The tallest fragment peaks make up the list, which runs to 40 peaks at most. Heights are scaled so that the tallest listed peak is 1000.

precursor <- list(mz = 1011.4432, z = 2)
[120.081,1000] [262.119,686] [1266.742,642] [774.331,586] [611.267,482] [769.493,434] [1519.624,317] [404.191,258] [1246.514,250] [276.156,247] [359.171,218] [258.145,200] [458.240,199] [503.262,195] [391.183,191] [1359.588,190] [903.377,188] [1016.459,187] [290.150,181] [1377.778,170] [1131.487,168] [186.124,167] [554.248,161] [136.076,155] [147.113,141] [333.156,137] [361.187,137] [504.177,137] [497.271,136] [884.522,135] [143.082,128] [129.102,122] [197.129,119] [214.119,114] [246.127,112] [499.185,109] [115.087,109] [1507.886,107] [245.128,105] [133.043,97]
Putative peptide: AAFNVC[Carbamidomethyl]LDDLEYGYDEK (prob. 0.99)
Modifications: carbamidomethylation on C6; Precursor mass error: -0.3 ppm; Intensity explained: 75%; Bonds covered: 15 of 16; Order not fixed by the main ion series: none
Fragment matches:
| m/z | ion |
|---|---|
| 115.087 | a2 |
| 120.081 | Imm-F |
| 129.102 | y1-H2O |
| 133.043 | Imm-C(cam) |
| 136.076 | Imm-Y |
| 143.082 | b2 |
| 147.113 | y1 |
| 186.124 | NV-CO internal |
| 214.119 | NV internal |
| 258.145 | y2-H2O |
| 262.119 | FN internal |
| 276.156 | y2 |
| 290.150 | b3 |
| 333.156 | AFN internal |
| 361.187 | FNV internal |
| 391.183 | y3 |
| 404.191 | b4 |
| 499.185 | YGYD internal |
| 503.262 | b5 |
| 504.177 | C[Carbamidomethyl]LDD internal |
| 554.248 | y4 |
| 611.267 | y5 |
| 774.331 | y6 |
| 903.377 | y7 |
| 1016.459 | y8 |
| 1131.487 | y9 |
| 1246.514 | y10 |
| 1359.588 | y11 |
| 1519.624 | y12 |

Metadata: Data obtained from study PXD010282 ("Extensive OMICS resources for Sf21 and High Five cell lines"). The study covers Spodoptera frugiperda and Trichoplusia ni. Sample details: strain: Sf21; material: cells; extract: tryptic peptides, high pH reversed-phase prefractionated; method: MaxQuant Andromeda peak list, HCD FTMS. The digest was prepared with trypsin. Where isotope peaks gave a fragment's charge, it was converted to its singly charged m/z.